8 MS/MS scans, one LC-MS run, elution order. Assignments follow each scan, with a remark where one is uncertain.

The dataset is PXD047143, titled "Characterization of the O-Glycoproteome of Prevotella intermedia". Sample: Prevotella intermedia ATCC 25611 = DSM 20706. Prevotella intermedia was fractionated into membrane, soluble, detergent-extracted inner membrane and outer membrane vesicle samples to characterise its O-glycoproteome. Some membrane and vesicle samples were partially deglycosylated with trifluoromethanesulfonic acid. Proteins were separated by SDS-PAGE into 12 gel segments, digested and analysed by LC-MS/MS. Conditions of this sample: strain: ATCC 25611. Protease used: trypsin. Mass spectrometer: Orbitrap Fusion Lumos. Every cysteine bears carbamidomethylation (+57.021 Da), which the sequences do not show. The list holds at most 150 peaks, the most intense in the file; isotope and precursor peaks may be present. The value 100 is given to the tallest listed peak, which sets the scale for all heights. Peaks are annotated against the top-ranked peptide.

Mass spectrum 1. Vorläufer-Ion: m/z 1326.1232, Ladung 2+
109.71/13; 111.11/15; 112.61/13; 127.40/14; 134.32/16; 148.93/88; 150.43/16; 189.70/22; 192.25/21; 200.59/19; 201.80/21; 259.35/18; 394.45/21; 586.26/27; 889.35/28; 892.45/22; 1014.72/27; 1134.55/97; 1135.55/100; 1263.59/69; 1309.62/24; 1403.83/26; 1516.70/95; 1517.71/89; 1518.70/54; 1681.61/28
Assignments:
1135.55	y(10)
1263.59	y(11)
1516.70	b(13)
1517.71	b(13) isotope
1518.70	b(13) 2nd isotope
Top hit: [-17.0265]-QFNTGETQETLRQDYNPDGSVLR
Estimated confidence: 0.60
Lower-ranked matches: another sequence or form (prob. 0.40)

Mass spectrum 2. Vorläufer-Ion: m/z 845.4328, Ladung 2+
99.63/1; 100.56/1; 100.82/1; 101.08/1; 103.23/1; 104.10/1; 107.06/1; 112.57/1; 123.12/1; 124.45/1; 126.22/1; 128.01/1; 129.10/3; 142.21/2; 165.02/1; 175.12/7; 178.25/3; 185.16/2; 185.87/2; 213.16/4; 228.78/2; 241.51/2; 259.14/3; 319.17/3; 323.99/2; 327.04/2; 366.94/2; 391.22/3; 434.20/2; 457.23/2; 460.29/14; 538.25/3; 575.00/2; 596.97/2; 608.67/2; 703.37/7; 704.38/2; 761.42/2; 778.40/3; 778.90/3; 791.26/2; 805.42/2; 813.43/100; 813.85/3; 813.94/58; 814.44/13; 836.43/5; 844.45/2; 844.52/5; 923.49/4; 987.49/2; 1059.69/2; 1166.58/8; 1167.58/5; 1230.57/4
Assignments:
175.12	y(1)
185.16	a(2)
213.16	b(2)
259.14	y(2)-NH3
460.29	y(4)
703.37	y(7)
704.38	y(7) isotope
813.43	prec-CH4SO++
813.94	prec-CH4SO++ isotope
814.44	prec-CH4SO++ 2nd isotope
836.43	prec-H2O++
923.49	b(8)-CH4SO
987.49	b(8)
1166.58	b(11)-CH4SO
1167.58	b(11)-CH4SO isotope
1230.57	b(11)
Top hit: LVLNM[+15.9949]REDAGDLATR
Estimated confidence: 0.90
Lower-ranked matches: none
Formula: C69H120N22O25S

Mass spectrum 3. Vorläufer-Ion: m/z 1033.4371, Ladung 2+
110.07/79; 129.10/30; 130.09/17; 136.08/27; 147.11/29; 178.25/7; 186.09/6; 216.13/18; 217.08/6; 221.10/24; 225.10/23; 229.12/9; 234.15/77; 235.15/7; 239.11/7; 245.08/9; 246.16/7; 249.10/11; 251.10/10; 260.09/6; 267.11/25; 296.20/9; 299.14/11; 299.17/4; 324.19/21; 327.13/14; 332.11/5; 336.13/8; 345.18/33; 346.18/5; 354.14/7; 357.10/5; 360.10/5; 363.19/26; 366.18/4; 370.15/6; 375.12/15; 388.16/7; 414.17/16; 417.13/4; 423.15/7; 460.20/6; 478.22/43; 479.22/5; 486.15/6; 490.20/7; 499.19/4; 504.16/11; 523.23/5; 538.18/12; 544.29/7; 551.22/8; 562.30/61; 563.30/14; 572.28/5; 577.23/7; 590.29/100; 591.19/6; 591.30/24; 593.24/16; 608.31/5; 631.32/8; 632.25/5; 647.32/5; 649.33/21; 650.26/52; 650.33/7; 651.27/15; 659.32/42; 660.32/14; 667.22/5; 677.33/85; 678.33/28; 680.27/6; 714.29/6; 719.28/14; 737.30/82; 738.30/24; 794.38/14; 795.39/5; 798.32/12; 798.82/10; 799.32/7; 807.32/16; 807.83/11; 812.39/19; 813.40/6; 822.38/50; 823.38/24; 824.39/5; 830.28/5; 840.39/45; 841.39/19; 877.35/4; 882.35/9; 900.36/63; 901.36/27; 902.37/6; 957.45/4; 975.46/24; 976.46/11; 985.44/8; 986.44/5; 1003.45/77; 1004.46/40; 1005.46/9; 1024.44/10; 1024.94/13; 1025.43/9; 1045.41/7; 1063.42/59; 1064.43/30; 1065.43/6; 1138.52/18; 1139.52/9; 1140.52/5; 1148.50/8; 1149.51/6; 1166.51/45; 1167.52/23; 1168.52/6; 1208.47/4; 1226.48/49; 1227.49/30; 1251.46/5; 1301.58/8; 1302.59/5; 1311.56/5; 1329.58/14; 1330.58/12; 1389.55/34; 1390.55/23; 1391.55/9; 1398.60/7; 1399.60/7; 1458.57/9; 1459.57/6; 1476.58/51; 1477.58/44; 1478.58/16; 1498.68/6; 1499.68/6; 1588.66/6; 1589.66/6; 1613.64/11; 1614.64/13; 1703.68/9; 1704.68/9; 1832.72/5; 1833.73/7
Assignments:
110.07	imm H
129.10	y(1)-H2O
130.09	y(1)-NH3
136.08	imm Y
147.11	y(1)
216.13	y(2)-H2O
217.08	ES internal
225.10	HS internal
229.12	VE internal
234.15	y(2)
235.15	y(2) isotope
239.11	EH-CO internal
245.08	DE internal
249.10	EH-H2O internal
251.10	SY internal
260.09	SGD internal
267.11	EH internal
296.20	a(3)
299.14	YY-CO internal
324.19	b(3)
327.13	YY internal
332.11	DES internal
336.13	EHS-H2O internal
345.18	y(3)-H2O
346.18	y(3)-H2O isotope
354.14	EHS internal
360.10	DDE internal
363.19	y(3)
366.18	VEH internal
370.15	HSY-H2O internal
375.12	SGDD internal
388.16	HSY internal
414.17	SYY internal
417.13	GDDE internal
423.15	YSGD internal
460.20	y(4)-H2O
478.22	y(4)
479.22	y(4) isotope
490.20	YYY internal
551.22	HSYY internal
562.30	a(5)
563.30	a(5) isotope
572.28	b(5)-H2O
577.23	SYYY internal
590.29	b(5)
591.30	b(5) isotope
593.24	y(5)
632.25	y(6)-H2O
649.33	a(6)
650.26	y(6)
650.33	a(6) isotope
651.27	y(6) isotope
659.32	b(6)-H2O
660.32	b(6)-H2O isotope
677.33	b(6)
678.33	b(6) isotope
719.28	y(7)-H2O
737.30	y(7)
738.30	y(7) isotope
798.32	y(13)-H2O++
798.82	y(13)-H2O++ isotope
799.32	y(13)-H2O++ 2nd isotope
807.32	y(13)++
807.83	y(13)++ isotope
812.39	a(7)
813.40	a(7) isotope
822.38	b(7)-H2O
823.38	b(7)-H2O isotope
824.39	b(7)-H2O 2nd isotope
840.39	b(7)
841.39	b(7) isotope
882.35	y(8)-H2O
900.36	y(8)
901.36	y(8) isotope
902.37	y(8) 2nd isotope
975.46	a(8)
976.46	a(8) isotope
985.44	b(8)-H2O
986.44	b(8)-H2O isotope
1003.45	b(8)
1004.46	b(8) isotope
1005.46	b(8) 2nd isotope
1024.44	prec-H2O++
1024.94	prec-H2O++ isotope
1025.43	prec-H2O++ 2nd isotope
1045.41	y(9)-H2O
1063.42	y(9)
1064.43	y(9) isotope
1065.43	y(9) 2nd isotope
1138.52	a(9)
1139.52	a(9) isotope
1140.52	a(9) 2nd isotope
1148.50	b(9)-H2O
1149.51	b(9)-H2O isotope
1166.51	b(9)
1167.52	b(9) isotope
1168.52	b(9) 2nd isotope
1208.47	y(10)-H2O
1226.48	y(10)
1227.49	y(10) isotope
1301.58	a(10)
1302.59	a(10) isotope
1311.56	b(10)-H2O
1329.58	b(10)
1330.58	b(10) isotope
1389.55	y(11)
1390.55	y(11) isotope
1391.55	y(11) 2nd isotope
1398.60	b(11)-H2O
1399.60	b(11)-H2O isotope
1458.57	y(12)-H2O
1459.57	y(12)-H2O isotope
1476.58	y(12)
1477.58	y(12) isotope
1478.58	y(12) 2nd isotope
1588.66	b(13)
1589.66	b(13) isotope
1613.64	y(13)
1614.64	y(13) isotope
1703.68	b(14)
1704.68	b(14) isotope
1832.72	b(15)
1833.73	b(15) isotope
Top hit: [-17.0265]-QLVEHSYYYYSGDDESK
Estimated confidence: 0.99
Lower-ranked matches: none
Formula: C93H124N20O34 | Species: Prevotella intermedia

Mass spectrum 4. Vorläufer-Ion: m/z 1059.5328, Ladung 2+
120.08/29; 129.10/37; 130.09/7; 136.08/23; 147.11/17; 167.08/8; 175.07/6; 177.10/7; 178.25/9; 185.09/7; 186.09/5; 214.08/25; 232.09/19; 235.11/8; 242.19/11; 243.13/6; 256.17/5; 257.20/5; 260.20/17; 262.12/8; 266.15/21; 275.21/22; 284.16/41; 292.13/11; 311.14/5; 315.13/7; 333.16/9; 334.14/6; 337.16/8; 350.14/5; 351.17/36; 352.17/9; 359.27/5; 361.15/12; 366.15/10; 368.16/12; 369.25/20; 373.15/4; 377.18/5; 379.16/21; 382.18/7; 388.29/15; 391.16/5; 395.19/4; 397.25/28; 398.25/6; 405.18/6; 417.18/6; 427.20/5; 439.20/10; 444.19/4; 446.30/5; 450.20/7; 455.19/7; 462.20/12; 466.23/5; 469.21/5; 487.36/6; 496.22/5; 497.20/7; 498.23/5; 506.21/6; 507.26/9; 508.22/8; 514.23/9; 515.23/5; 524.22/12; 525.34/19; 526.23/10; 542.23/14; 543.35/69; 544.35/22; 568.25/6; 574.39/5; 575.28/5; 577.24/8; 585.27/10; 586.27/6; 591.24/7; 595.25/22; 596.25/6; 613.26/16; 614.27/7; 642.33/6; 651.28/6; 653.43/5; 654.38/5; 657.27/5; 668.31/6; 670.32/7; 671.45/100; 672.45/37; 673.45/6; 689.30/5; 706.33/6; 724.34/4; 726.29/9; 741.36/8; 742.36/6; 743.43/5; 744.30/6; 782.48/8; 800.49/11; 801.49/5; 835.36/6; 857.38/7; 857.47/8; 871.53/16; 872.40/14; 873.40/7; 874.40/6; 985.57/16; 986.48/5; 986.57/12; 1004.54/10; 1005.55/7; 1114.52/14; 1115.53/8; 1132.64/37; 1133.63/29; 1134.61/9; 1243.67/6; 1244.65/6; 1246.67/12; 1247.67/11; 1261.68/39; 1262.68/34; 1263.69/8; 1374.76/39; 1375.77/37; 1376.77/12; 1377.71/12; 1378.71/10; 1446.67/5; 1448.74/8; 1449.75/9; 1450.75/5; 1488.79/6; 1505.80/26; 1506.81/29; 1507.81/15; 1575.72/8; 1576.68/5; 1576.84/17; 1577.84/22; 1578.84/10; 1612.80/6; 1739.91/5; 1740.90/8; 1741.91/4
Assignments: nothing assigned
Top hit: none found

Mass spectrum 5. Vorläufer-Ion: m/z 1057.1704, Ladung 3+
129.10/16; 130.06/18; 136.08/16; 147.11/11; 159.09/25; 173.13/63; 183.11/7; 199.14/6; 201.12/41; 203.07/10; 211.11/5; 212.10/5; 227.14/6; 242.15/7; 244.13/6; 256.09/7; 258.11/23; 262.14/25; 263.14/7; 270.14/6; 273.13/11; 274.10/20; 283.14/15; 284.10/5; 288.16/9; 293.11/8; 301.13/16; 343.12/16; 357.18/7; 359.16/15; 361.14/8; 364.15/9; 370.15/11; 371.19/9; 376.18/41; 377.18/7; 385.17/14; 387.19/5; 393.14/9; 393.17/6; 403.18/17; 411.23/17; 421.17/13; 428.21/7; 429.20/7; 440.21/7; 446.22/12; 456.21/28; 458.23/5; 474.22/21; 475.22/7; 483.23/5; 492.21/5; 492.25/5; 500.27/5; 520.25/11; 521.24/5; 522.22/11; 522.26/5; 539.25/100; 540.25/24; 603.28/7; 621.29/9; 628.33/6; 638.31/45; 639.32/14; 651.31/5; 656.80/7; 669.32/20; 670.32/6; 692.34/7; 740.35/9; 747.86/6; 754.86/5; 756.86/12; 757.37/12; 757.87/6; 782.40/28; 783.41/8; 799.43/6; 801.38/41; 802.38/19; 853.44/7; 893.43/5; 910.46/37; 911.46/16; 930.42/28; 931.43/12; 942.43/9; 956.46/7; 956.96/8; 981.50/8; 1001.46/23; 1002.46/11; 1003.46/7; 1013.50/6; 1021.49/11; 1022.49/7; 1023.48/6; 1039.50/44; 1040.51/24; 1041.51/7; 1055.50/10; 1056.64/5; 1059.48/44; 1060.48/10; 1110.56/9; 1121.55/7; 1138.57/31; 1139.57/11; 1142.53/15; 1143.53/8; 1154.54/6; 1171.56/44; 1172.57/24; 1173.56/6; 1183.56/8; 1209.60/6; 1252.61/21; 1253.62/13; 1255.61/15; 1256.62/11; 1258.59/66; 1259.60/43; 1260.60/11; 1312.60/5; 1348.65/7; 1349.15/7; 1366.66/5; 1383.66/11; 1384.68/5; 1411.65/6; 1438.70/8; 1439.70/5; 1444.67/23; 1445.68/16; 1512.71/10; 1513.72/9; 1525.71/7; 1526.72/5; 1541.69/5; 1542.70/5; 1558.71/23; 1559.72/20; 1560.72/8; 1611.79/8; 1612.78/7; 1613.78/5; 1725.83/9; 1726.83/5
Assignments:
129.10	y(1)-H2O
136.08	imm Y
147.11	y(1)
159.09	imm W
173.13	a(2)
183.11	b(2)-H2O
201.12	b(2)
203.07	SD internal
212.10	PGG internal
242.15	LQ internal
244.13	y(2)-H2O
256.09	SDA-H2O internal
258.11	QE internal
262.14	y(2)
263.14	YV internal
270.14	b(3)-H2O
273.13	NW-CO internal
274.10	SDA internal
283.14	APGG internal
288.16	b(3)
293.11	EY internal
301.13	NW internal
357.18	QEV internal
359.16	y(3)-NH3
364.15	AEY internal
371.19	ELQ internal
376.18	y(3)
377.18	VYN internal
385.17	b(4)-H2O
387.19	KEE internal
393.14	YND internal
403.18	b(4)
411.23	PGGAK internal
421.17	GAEY internal
446.22	a(5)
456.21	b(5)-H2O
458.23	AKEE internal
474.22	b(5)
475.22	b(5) isotope
492.21	VYND internal
500.27	KEEL internal
521.24	y(4)-H2O
522.22	y(4)-NH3
539.25	y(4)
540.25	YVYN internal
621.29	y(5)-NH3
638.31	y(5)
639.32	y(5) isotope
692.34	b(14)++
747.86	b(15)-H2O++
756.86	b(15)++
757.37	b(15)++ isotope
757.87	b(15)++ 2nd isotope
801.38	y(6)
802.38	y(6) isotope
930.42	y(7)
931.43	y(7) isotope
956.46	b(18)++
956.96	b(18)++ isotope
1001.46	y(8)
1002.46	y(8) isotope
1003.46	y(8) 2nd isotope
1013.50	b(11)
1142.53	b(12)
1143.53	b(12) isotope
1154.54	y(10)-NH3
1171.56	y(10)
1172.57	y(10) isotope
1173.56	y(10) 2nd isotope
1255.61	b(13)
1256.62	b(13) isotope
1258.59	y(11)
1259.60	y(11) isotope
1260.60	y(11) 2nd isotope
1348.65	y(24)++
1349.15	y(24)++ isotope
1366.66	b(14)-NH3
1383.66	b(14)
1384.68	b(14) isotope
1444.67	y(12)
1445.68	y(12) isotope
1512.71	b(15)
1513.72	b(15) isotope
1541.69	y(13)-NH3
1542.70	y(13)-NH3 isotope
1558.71	y(13)
1559.72	y(13) isotope
1560.72	y(13) 2nd isotope
1611.79	b(16)
1612.78	b(16) isotope
1613.78	b(16) 2nd isotope
1725.83	b(17)
1726.83	b(17) isotope
Top hit: SLSDAPGGAKEELQEVNWSLGAEYVYNDK
Estimated confidence: 0.99
Lower-ranked matches: none
Formula: C139H209N35O50

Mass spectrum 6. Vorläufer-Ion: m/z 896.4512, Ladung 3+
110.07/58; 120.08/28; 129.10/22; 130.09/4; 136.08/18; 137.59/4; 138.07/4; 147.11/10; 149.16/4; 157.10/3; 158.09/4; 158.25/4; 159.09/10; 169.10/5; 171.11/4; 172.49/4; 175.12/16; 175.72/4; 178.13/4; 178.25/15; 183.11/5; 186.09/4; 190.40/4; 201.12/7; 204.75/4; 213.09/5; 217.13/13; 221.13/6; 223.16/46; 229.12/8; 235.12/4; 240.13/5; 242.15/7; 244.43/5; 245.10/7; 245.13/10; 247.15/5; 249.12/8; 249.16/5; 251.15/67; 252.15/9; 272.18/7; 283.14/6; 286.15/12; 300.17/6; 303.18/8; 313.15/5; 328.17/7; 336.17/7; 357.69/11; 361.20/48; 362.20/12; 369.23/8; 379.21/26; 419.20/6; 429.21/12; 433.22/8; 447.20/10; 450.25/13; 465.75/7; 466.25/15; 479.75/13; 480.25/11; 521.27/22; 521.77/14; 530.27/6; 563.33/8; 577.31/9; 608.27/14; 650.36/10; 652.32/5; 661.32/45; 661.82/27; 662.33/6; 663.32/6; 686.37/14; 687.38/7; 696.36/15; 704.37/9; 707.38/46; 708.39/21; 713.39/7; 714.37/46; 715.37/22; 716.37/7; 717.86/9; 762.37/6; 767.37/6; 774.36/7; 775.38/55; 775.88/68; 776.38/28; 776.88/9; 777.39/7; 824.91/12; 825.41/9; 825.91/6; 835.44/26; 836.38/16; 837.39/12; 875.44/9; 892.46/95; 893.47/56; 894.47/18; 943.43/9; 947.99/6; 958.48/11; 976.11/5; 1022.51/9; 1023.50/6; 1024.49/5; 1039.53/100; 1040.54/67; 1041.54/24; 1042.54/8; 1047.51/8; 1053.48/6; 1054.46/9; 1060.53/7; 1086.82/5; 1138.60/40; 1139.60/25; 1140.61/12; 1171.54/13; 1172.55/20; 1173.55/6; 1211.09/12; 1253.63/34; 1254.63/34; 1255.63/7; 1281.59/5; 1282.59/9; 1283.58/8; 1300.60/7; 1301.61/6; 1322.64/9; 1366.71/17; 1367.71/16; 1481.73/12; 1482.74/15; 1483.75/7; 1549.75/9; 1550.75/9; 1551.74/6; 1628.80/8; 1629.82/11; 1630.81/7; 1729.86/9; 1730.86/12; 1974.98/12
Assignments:
110.07	imm H
120.08	imm F
158.09	y(1)-NH3
175.12	y(1)
183.11	SL-H2O internal
186.09	GQ internal
201.12	SL internal
217.13	PF-CO internal
221.13	FT-CO internal
223.16	a(2)
229.12	DL internal
235.12	HP internal
242.15	LQ internal
245.13	PF internal
247.15	VF internal
249.12	FT internal
251.15	b(2)
252.15	b(2) isotope
286.15	y(2)-NH3
303.18	y(2)
336.17	PTH internal
357.69	b(6)++
361.20	b(3)-H2O
362.20	b(3)-H2O isotope
379.21	b(3)
433.22	y(3)-NH3
450.25	y(3)
479.75	b(8)++
480.25	b(8)++ isotope
521.27	b(9)-H2O++
521.77	b(9)-H2O++ isotope
530.27	b(9)++
563.33	y(4)
577.31	b(5)
608.27	PFTFD internal
650.36	y(5)
652.32	b(11)-H2O++
661.32	b(11)++
661.82	b(11)++ isotope
662.33	b(11)++ 2nd isotope
686.37	a(6)
687.38	a(6) isotope
696.36	b(6)-H2O
707.38	y(6)
708.39	y(6) isotope
714.37	b(6)
715.37	b(6) isotope
716.37	b(6) 2nd isotope
717.86	b(12)++
775.38	b(13)++
775.88	b(13)++ isotope
776.38	b(13)++ 2nd isotope
776.88	b(13)++ 3rd isotope
824.91	b(14)++
825.41	b(14)++ isotope
825.91	b(14)++ 2nd isotope
835.44	y(7)
875.44	y(8)-NH3
892.46	y(8)
893.47	y(8) isotope
894.47	y(8) 2nd isotope
1022.51	y(9)-NH3
1023.50	y(9)-NH3 isotope
1039.53	y(9)
1040.54	y(9) isotope
1041.54	y(9) 2nd isotope
1042.54	y(9) 3rd isotope
1047.51	y(18)-NH3++
1138.60	y(10)
1139.60	y(10) isotope
1140.61	y(10) 2nd isotope
1253.63	y(11)
1254.63	y(11) isotope
1255.63	y(11) 2nd isotope
1366.71	y(12)
1367.71	y(12) isotope
1481.73	y(13)
1482.74	y(13) isotope
1483.75	y(13) 2nd isotope
1549.75	b(13)
1550.75	b(13) isotope
1551.74	b(13) 2nd isotope
1628.80	y(14)
1629.82	y(14) isotope
1630.81	y(14) 2nd isotope
1729.86	y(15)
1730.86	y(15) isotope
Top hit: HLQPTHPFTFDLDVFGQGSLFQR
Estimated confidence: 0.99
Lower-ranked matches: none
Formula: C125H179N33O34

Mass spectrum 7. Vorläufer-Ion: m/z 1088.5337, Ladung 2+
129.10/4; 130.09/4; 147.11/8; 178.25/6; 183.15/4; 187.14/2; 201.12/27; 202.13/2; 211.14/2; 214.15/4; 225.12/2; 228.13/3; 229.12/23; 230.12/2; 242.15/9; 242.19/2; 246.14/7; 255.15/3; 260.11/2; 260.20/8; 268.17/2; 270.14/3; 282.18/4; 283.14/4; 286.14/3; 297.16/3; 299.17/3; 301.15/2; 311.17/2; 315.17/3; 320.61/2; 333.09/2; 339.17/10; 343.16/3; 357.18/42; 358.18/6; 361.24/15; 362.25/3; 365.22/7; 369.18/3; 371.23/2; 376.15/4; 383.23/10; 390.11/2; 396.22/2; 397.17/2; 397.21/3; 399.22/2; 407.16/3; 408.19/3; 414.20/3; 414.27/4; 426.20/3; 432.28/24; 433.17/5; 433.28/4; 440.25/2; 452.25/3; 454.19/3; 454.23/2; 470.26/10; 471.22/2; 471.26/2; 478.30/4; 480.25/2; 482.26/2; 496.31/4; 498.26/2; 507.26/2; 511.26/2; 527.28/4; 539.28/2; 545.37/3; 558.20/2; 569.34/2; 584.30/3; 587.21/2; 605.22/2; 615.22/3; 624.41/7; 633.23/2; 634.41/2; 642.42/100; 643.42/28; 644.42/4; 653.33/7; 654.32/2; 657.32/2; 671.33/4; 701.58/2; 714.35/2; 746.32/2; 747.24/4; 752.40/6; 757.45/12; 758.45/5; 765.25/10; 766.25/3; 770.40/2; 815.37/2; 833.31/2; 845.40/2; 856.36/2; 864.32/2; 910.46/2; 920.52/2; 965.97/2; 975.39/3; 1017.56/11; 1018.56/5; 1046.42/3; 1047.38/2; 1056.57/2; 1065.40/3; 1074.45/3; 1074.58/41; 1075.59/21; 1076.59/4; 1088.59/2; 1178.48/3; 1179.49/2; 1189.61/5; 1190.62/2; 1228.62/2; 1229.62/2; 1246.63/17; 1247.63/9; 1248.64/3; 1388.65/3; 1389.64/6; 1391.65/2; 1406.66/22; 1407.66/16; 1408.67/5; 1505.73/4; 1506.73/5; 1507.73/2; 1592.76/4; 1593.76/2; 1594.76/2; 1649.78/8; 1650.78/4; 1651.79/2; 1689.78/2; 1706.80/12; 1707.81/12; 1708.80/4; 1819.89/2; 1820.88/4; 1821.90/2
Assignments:
129.10	y(1)-H2O
130.09	y(1)-NH3
147.11	y(1)
183.15	PI-CO internal
201.12	a(2)
202.13	a(2) isotope
211.14	PI internal
214.15	LQ-CO internal
228.13	LGG internal
229.12	b(2)
230.12	b(2) isotope
242.15	LQ internal
242.19	y(2)-H2O
260.11	VC internal
260.20	y(2)
282.18	PIA internal
299.17	QLG internal
301.15	GGSV internal
315.17	LGGS internal
333.09	CGD internal
339.17	b(3)-H2O
357.18	b(3)
358.18	b(3) isotope
361.24	y(3)
362.25	y(3) isotope
376.15	PYD internal
383.23	PIAT internal
390.11	CGDG internal
397.21	DPIA internal
414.27	y(4)-H2O
432.28	y(4)
433.17	DGPY internal
433.28	y(4) isotope
452.25	b(4)-H2O
470.26	b(4)
471.26	b(4) isotope
496.31	PIATL internal
527.28	b(5)
545.37	y(5)
584.30	b(6)
624.41	y(6)-H2O
642.42	y(6)
643.42	y(6) isotope
644.42	y(6) 2nd isotope
653.33	b(7)-H2O
654.32	b(7)-H2O isotope
657.32	PYDPIA internal
671.33	b(7)
752.40	b(8)-H2O
757.45	y(7)
758.45	y(7) isotope
770.40	b(8)
845.40	y(17)-NH3++
965.97	y(19)-NH3++
1017.56	y(9)
1018.56	y(9) isotope
1056.57	y(10)-H2O
1074.58	y(10)
1075.59	y(10) isotope
1076.59	y(10) 2nd isotope
1189.61	y(11)
1190.62	y(11) isotope
1228.62	y(12)-H2O
1229.62	y(12)-H2O isotope
1246.63	y(12)
1247.63	y(12) isotope
1248.64	y(12) 2nd isotope
1388.65	y(13)-H2O
1389.64	y(13)-NH3
1406.66	y(13)
1407.66	y(13) isotope
1408.67	y(13) 2nd isotope
1505.73	y(14)
1506.73	y(14) isotope
1507.73	y(14) 2nd isotope
1592.76	y(15)
1593.76	y(15) isotope
1594.76	y(15) 2nd isotope
1649.78	y(16)
1650.78	y(16) isotope
1651.79	y(16) 2nd isotope
1689.78	y(17)-NH3
1706.80	y(17)
1707.81	y(17) isotope
1708.80	y(17) 2nd isotope
1819.89	y(18)
Top hit: DLQLGGSVCGDGPYDPIATLK
Estimated confidence: 0.99
Lower-ranked matches: none
Formula: C94H150N24O33S

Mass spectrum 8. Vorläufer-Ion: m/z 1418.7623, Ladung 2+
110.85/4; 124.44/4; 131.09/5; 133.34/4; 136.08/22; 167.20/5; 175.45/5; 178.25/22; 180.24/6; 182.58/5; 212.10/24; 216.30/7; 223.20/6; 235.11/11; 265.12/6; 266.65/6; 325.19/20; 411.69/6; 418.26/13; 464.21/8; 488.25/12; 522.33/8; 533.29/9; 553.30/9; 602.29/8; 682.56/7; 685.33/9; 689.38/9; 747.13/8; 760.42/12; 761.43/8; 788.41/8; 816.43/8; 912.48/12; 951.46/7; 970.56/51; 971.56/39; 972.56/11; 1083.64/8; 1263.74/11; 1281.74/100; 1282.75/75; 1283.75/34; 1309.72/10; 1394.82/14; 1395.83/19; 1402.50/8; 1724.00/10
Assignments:
136.08	imm Y
212.10	PN internal
235.11	b(2)
265.12	YT internal
325.19	PNI internal
418.26	y(4)
464.21	AYTQ internal
488.25	PNIY internal
522.33	PTLPI internal
533.29	y(5)
553.30	PIAGVD internal
602.29	PNIYN internal
689.38	y(7)
760.42	y(8)
761.43	y(8) isotope
951.46	b(8)
970.56	y(10)
971.56	y(10) isotope
972.56	y(10) 2nd isotope
1083.64	y(11)
1263.74	y(13)-H2O
1281.74	y(13)
1282.75	y(13) isotope
1283.75	y(13) 2nd isotope
1394.82	y(14)
1395.83	y(14) isotope
Top hit: YAYTQPNIYNTLLPTLPIAGVDGTLK
Estimated confidence: 0.90
Lower-ranked matches: none
Formula: C132H206N30O39